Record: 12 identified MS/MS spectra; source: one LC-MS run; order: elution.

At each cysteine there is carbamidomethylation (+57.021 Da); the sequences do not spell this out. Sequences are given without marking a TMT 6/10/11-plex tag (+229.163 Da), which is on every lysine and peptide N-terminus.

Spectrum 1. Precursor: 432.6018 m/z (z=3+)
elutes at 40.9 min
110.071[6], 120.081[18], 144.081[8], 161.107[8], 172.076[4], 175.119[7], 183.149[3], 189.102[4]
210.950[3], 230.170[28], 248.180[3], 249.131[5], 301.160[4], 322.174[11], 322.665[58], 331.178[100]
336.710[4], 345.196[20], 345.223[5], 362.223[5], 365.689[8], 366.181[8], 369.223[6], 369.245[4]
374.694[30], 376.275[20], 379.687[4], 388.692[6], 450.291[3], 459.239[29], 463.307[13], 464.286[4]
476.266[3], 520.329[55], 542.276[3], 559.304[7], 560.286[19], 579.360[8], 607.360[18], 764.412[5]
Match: RPPHPLPPR
Posterior probability: 0.90
Molecular formula: C57[13C]4H99N18[15N]O12
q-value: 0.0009
Taxon: Mus musculus
Identified fragments: whole tag = 230.170, y5 = 579.360, y1 = 175.119, immonium H = 110.071, y3 = 369.223, b6 2+ = 464.286

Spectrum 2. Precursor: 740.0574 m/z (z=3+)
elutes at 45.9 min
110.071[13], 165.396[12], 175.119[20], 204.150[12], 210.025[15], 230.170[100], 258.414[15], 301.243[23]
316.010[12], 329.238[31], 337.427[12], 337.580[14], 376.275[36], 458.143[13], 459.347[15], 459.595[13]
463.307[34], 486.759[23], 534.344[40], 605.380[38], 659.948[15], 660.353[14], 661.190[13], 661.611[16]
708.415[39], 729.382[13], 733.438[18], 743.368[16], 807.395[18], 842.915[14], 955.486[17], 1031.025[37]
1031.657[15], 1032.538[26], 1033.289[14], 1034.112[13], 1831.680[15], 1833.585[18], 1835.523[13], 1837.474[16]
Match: VTCRPEPNSSQQAASK
Posterior probability: 0.90
Molecular formula: C86[13C]8H158N26[15N]2O31S
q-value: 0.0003
Taxon: Mus musculus
Identified fragments: whole tag = 230.170, y3 = 534.344, y4 = 605.380, y1 = 376.275, y2 = 463.307, b1 = 329.238, b6 2+ = 486.759, a1 = 301.243, y5 = 733.438, b12 2+ = 807.395, b6-NH3 = 955.486, b11 2+ = 743.368, b13 2+ = 842.915

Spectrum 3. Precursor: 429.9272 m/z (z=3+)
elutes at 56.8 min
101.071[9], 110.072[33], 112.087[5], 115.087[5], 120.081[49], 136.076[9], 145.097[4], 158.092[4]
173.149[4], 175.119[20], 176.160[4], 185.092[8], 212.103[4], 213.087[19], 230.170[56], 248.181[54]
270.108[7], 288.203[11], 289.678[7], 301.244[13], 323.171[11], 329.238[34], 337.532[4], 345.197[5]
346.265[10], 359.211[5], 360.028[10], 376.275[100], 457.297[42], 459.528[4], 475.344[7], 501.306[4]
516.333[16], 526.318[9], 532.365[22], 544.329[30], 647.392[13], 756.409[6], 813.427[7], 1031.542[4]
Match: VQSPDGVK
Posterior probability: 0.99
Molecular formula: C51[13C]8H100N12[15N]2O17
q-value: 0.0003
Taxon: Mus musculus
Identified fragments: y1 = 376.275, whole tag = 230.170, b2 = 457.297, b1 = 329.238, b3 = 544.329, y3 = 532.365, int. PD = 213.087, a3 = 516.333, a1 = 301.244, y4 = 647.392, immonium Q = 101.071, b3-H2O = 526.318, int. SP = 185.092, y2 = 475.344, int. PDG = 270.108, b6 = 813.427, b5 = 756.409

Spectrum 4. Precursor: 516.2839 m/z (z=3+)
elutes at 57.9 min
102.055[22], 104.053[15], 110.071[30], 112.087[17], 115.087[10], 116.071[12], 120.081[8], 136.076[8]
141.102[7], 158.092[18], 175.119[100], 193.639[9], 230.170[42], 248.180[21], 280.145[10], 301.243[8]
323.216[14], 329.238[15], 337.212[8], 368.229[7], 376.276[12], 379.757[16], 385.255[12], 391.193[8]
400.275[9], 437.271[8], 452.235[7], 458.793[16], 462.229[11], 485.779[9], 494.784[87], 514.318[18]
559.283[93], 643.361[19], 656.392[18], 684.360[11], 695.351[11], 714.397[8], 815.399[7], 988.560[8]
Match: RLSSLSDPASER
Posterior probability: 0.99
Molecular formula: C61[13C]4H112N19[15N]O23
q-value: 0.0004
Identified fragments: y1 = 175.119, y5 = 559.283, b7 2+ = 494.784, whole tag = 230.170, immonium E = 102.055, b4-NH3 = 656.392, y1-NH3 = 158.092, immonium R-NH3 = 112.087, y4 = 462.229, y5 2+ = 280.145, b7-H2O 2+ = 485.779, b1 2+ = 193.639, b6 2+ = 437.271, b4 2+ = 337.212, b7 = 988.560, y3 = 391.193

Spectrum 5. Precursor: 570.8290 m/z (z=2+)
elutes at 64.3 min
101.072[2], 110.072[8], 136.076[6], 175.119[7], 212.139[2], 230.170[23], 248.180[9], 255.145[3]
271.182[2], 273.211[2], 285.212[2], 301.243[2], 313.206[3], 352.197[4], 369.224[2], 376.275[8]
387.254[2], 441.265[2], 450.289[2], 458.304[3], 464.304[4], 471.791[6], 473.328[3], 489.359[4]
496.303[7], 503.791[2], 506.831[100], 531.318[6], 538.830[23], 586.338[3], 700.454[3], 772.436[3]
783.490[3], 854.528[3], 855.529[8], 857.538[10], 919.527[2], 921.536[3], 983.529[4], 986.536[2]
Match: LSPSASPPR
Posterior probability: 0.90
Molecular formula: C47[13C]4H86N13[15N]O15
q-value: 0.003
Taxon: Mus musculus
Identified fragments: whole tag = 230.170, y1 = 175.119, y3-NH3 = 352.197, b6 = 772.436, y2-NH3 = 255.145, y3 = 369.224

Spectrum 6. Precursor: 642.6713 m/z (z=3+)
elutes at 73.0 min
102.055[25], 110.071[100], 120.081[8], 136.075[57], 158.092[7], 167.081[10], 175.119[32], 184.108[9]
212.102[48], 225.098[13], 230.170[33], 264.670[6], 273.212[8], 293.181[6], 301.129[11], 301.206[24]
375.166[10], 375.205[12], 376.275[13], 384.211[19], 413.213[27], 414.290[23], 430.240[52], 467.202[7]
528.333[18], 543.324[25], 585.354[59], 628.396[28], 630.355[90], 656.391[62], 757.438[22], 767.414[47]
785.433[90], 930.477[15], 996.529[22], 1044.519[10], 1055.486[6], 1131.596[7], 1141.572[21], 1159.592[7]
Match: ALNGAEPNYHSLPSAR
Posterior probability: 0.99
Molecular formula: C81[13C]4H133N24[15N]O26
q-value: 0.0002
Taxon: Mus musculus
Identified fragments: immonium H = 110.071, y6 = 630.355, b6 = 785.433, b5 = 656.391, b4 = 585.354, immonium Y = 136.075, y4 = 430.240, int. PN = 212.102, y7 = 767.414, whole tag = 230.170, y1 = 175.119, a5 = 628.396, y4-NH3 = 413.213, immonium E = 102.055, y5 = 543.324, b1 = 301.206, b2 = 414.290, b8 = 996.529, a6 = 757.438, y10 = 1141.572, y7 2+ = 384.211, b3 = 528.333, y8 = 930.477, int. HS = 225.098, y7-H2O 2+ = 375.205, int. YH = 301.129, int. PNY = 375.166, y9 = 1044.519, int. PN-CO = 184.108, a1 = 273.212, b9 = 1159.592, y1-NH3 = 158.092, a9 = 1131.596

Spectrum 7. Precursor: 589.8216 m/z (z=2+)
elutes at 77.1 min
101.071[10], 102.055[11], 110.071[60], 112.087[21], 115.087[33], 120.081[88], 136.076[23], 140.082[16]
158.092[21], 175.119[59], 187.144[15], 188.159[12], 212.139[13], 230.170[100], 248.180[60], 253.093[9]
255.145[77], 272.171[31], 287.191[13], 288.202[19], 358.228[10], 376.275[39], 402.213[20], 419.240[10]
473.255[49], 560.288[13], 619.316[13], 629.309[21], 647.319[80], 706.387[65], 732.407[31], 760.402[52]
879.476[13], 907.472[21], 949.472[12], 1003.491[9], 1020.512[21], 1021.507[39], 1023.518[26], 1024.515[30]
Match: GADSSIFPR
Posterior probability: 0.99
Molecular formula: C49[13C]4H84N13[15N]O16
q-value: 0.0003
Identified fragments: whole tag = 230.170, immonium F = 120.081, b5 = 647.319, y2-NH3 = 255.145, y6 = 706.387, y1 = 175.119, b6 = 760.402, b3 = 473.255, a6 = 732.407, y2 = 272.171, b5-H2O = 629.309, immonium R-NH3 = 112.087, y1-NH3 = 158.092, b7 = 907.472, y3-NH3 = 402.213, a7 = 879.476, b4 = 560.288, b1 = 287.191, b2 = 358.228, y3 = 419.240

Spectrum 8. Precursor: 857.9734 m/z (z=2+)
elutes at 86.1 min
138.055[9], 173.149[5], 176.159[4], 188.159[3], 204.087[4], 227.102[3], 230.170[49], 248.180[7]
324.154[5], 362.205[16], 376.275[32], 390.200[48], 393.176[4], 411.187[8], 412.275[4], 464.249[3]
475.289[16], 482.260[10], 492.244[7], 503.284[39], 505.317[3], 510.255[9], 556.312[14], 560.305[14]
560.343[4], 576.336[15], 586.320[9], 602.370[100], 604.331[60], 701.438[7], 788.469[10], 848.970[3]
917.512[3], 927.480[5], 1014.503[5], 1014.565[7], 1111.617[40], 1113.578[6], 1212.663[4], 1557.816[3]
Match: CLTPPESVPEK
Posterior probability: 0.99
Molecular formula: C70[13C]8H129N15[15N]2O23S
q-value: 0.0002
Taxon: Mus musculus
Identified fragments: y3 = 602.370, b3 = 604.331, whole tag = 230.170, b1 = 390.200, y8 = 1111.617, b2 = 503.284, y1 = 376.275, a1 = 362.205, a2 = 475.289, a3 = 576.336, y8 2+ = 556.312, y5 = 788.469, int. PPESV = 510.255, b3-H2O = 586.320, int. PPES = 411.187, y4 = 701.438, y7 = 1014.565, b8 = 1113.578, b7 = 1014.503, int. PPE = 324.154, b6 = 927.480, y9 = 1212.663, y2 = 505.317, int. PE = 227.102, y6 = 917.512, precursor-H2O 2+ = 848.970

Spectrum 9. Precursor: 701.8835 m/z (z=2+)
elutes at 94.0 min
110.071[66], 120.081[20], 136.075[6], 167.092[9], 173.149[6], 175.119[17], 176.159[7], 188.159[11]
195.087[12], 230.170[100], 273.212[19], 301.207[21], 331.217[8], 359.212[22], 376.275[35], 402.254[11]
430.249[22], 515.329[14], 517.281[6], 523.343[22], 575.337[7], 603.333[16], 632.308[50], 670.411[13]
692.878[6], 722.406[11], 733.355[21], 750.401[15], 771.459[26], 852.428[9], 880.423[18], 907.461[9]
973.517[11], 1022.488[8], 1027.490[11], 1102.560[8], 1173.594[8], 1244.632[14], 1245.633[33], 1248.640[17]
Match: AESDTFFK
Posterior probability: 0.99
Molecular formula: C59[13C]8H101N11[15N]2O19
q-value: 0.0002
Taxon: Mus musculus
Identified fragments: whole tag = 230.170, b4 = 632.308, y1 = 376.275, y4 = 771.459, b2 = 430.249, y2 = 523.343, b1 = 301.207, b5 = 733.355, immonium F = 120.081, a1 = 273.212, b6 = 880.423, y3 = 670.411, y6 = 973.517, a2 = 402.254, b7 = 1027.490, a6 = 852.428, y7 = 1102.560, precursor-H2O 2+ = 692.878, b3 = 517.281

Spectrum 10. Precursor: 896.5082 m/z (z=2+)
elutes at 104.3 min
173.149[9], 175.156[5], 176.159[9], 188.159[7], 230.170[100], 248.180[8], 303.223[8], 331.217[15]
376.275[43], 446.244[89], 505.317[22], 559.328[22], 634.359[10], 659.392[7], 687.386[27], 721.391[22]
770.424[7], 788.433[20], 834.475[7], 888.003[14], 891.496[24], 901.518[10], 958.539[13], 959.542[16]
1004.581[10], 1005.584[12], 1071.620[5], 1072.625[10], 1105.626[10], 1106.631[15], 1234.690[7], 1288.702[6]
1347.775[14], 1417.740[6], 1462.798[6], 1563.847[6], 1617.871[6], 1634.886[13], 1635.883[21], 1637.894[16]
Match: TDLQTLGLSEEK
Posterior probability: 0.99
Molecular formula: C72[13C]8H136N16[15N]2O27
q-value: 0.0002
Taxon: Mus musculus
Identified fragments: whole tag = 230.170, b2 = 446.244, y1 = 376.275, b4 = 687.386, y6 = 891.496, y4 = 721.391, y2 = 505.317, b3 = 559.328, b5 = 788.433, b1 = 331.217, b7 = 958.539, b6 = 901.518, y8 = 1105.626, y3 = 634.359, y7 = 1004.581, a1 = 303.223, b5-H2O = 770.424, y5 = 834.475, a4 = 659.392, b8 = 1071.620

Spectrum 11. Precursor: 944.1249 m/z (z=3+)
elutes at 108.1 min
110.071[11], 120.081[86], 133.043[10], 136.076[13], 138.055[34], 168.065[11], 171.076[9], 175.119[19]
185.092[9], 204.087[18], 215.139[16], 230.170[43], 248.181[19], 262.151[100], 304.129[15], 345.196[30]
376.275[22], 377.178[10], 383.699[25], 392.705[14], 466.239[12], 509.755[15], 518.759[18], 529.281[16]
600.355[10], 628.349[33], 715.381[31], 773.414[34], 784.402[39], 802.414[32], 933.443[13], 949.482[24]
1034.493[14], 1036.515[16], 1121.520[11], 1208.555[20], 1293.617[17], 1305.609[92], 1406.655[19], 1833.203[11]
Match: DPSVSSFSSSTLTPSSTCPSLVDSR
Posterior probability: 0.99
Molecular formula: C115[13C]4H193N30[15N]O46S
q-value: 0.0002
Taxon: Mus musculus
Identified fragments: y2 = 262.151, y12 = 1305.609, immonium F = 120.081, whole tag = 230.170, b6-H2O = 784.402, y7 = 773.414, b4 = 628.349, b6 = 802.414, b5 = 715.381, b1 = 345.196, b7 = 949.482, y11 = 1208.555, y13 = 1406.655, y1 = 175.119, b11-H2O = 1293.617, int. TL = 215.139, b3 = 529.281, b8 = 1036.515, y9 = 1034.493, y8 = 933.443, y10 = 1121.520, immonium C(cam) = 133.043, a4 = 600.355, y3 = 377.178, int. PS = 185.092

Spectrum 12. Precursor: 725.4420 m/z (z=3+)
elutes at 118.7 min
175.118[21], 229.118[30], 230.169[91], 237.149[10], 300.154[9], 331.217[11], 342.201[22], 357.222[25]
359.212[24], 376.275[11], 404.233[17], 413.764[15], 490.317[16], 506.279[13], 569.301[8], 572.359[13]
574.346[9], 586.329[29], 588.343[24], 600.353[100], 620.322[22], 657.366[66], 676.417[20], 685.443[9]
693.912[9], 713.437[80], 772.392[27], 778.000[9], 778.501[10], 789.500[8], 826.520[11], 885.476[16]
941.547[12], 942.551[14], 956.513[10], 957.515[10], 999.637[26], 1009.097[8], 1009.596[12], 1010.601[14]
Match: EFNPTKPLLSVNK
Posterior probability: 0.99
Molecular formula: C92[13C]12H171N20[15N]3O26
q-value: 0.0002
Taxon: Mus musculus
Identified fragments: whole tag = 230.169, y7 = 999.637, b1 = 359.212, b6 2+ = 588.343, b3 = 620.322, y4 = 676.417, y2 = 490.317, y3-NH3 = 572.359, b2 = 506.279, a1 = 331.217, y1 = 376.275, y10 2+ 13C = 778.501, y2-NH3 2+ = 237.149, y10 2+ = 778.000, y5 = 789.500

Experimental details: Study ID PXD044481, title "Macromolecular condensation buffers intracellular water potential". The sample comes from Mus musculus. Sample details: material: primary lung fibroblasts; tmt channels: control, hypoosmotic, hyperosmotic, low temperature, high temperature (duplicates) mixed in one run. The protease used was trypsin. The fragmentation method was HCD, and the measurements were made on Q Exactive.